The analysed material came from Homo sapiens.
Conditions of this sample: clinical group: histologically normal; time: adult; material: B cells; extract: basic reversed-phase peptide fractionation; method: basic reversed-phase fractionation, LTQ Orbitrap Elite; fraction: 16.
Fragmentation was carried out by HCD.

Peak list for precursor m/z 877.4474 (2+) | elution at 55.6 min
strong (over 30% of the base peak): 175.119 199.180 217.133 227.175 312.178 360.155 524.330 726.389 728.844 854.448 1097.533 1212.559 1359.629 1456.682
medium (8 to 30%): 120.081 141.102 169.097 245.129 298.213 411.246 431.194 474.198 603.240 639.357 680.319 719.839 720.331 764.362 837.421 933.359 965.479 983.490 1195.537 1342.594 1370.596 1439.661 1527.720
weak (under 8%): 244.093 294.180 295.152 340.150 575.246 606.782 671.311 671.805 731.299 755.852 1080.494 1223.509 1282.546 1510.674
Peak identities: 120.08: imm. F, 141.10: int(AP-CO), 169.10: int(AP), 175.12: y1, 199.18: a2, 217.13: int(PF-CO), 227.18: b2, 244.09: int(NE), 245.13: int(PF), 295.15: y2-NH3, 298.21: b3, 312.18: y2, 360.16: int(PFD), 411.25: y3, 431.19: int(APFD), 474.20: int(PFDN), 524.33: y4, 603.24: int(PFDNE), 606.78: y10^2+, 639.36: y5, 671.31: y11-H2O^2+, 671.81: y11-NH3^2+, 680.32: y11^2+, 719.84: y12-H2O^2+, 720.33: y12-NH3^2+, 726.39: y6, 728.84: y12^2+, 731.30: int(PFDNEQ), 755.85: y13-NH3^2+, 764.36: y13^2+, 837.42: y7-NH3, 854.45: y7, 965.48: y8-H2O, 983.49: y8, 1097.53: y9, 1195.54: y10-NH3, 1212.56: y10, 1342.59: y11-NH3, 1359.63: y11, 1439.66: y12-NH3, 1456.68: y12, 1527.72: y13
Peptide call: ILAPFDNEQSDLVHR (99%)
Elemental formula: C77H120N22O25
Monoisotopic mass: 1752.8795 Da
Matched intensity: 95%
Bonds covered: 13 of 14
Residues the ladder does not order: none